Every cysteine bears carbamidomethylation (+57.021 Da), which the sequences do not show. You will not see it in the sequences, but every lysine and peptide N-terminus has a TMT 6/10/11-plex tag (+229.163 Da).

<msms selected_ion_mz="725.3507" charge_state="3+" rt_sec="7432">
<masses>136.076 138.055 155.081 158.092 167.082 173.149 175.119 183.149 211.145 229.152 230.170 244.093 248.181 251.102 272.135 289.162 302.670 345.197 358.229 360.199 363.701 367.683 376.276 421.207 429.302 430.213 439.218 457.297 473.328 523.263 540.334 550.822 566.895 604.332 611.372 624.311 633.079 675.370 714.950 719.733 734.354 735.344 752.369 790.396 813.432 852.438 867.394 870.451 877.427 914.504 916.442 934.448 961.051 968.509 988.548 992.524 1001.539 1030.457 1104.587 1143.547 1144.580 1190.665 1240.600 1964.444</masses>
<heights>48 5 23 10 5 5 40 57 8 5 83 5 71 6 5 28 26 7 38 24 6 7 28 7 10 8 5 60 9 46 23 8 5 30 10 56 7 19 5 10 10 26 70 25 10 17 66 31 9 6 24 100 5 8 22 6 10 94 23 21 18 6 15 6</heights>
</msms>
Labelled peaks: 175.119 y1 +R; 289.162 y3 +GG; 360.199 y4 +A; 523.263 y5 +Y; 624.311 y6 +T; 752.369 y7 +Q; 867.394 y8 +D; 1030.457 y9 +Y; 1143.547 y10 +I; 1240.600 y11 +P; 358.229 b1 +Q; 457.297 b2 +V; 604.332 b3 +M[+15.9949]; 675.370 b4 +A; 790.396 b5 +D; 877.427 b6 +S; 934.448 b7 +G; 1144.580 b9 +PI; 158.092 y1-17; 272.135 y3-17; 734.354 y7-18; 735.344 y7-17; 367.683 y7-18^2; 540.334 b3-64; 611.372 b4-64; 813.432 b6-64; 870.451 b7-64; 916.442 b7-18; 429.302 a2; 155.081 int(GP); 183.149 int(PI-28); 211.145 int(PI); 244.093 int(DQ); 136.076 Y immonium; 230.170 intact tag
Likeliest peptide: QVM[+15.9949]ADSGPIYDQTYAGGR - 0.99
Formula: C90[13C]4H145N24[15N]O32S | Intensity explained: 77% | Bonds covered: 16 of 17 | Species: Homo sapiens | Observed mass: 2173.030 Da | Stretches of unproven order: none

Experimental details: Organism(s): Homo sapiens. Cryo-pulverized tissue lysed in 8 M urea, reduced, alkylated, LysC/trypsin digested, TMT 10-plex labelled, high-pH reversed-phase fractionated (24 fractions), nanoLC C18 50 cm, 180 min gradient, Q Exactive DDA HCD. enzyme=trypsin. Data were collected with HCD fragmentation on Q Exactive.